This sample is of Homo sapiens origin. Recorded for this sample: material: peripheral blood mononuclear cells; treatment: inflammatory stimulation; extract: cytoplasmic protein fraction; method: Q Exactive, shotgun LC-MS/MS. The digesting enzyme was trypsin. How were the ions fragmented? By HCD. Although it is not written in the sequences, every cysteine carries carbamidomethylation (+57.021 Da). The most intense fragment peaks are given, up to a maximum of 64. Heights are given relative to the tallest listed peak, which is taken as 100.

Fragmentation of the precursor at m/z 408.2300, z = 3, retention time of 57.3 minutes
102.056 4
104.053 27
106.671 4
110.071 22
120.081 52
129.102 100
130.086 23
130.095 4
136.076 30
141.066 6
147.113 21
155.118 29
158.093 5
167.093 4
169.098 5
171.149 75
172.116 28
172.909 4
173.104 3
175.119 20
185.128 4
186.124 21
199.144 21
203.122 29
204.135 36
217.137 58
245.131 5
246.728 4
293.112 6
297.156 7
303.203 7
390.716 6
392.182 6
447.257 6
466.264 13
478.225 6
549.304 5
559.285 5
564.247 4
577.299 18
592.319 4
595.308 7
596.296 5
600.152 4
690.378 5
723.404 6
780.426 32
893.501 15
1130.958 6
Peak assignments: 102.056 immonium E | 104.053 immonium M | 129.102 y(1)-H2O | 130.086 y(1)-NH3 | 136.076 immonium Y | 147.113 y(1) | 171.149 a(2) | 186.124 y(2)-H2O | 199.144 b(2) | 204.135 y(2) | 217.137 ML-CO internal | 245.131 ML internal | 293.112 EY internal | 303.203 y(3) | 390.716 y(7)^2+ | 392.182 EYV internal | 447.257 y(8)^2+ | 466.264 y(4) | 577.299 y(5)-H2O | 595.308 y(5) | 723.404 y(6) | 780.426 y(7) | 893.501 y(8)
Plausible peptides:
1. VVMLGKEYVGK | 90%
Elemental formula: C56H95N13O15S; Error: -8.9 ppm; Cleavages seen: 9 of 10; From protein: Ras-related protein Rab-24 (RAB24, Q969Q5); Observed mass: 1221.668 Da; Residues the ladder does not order: none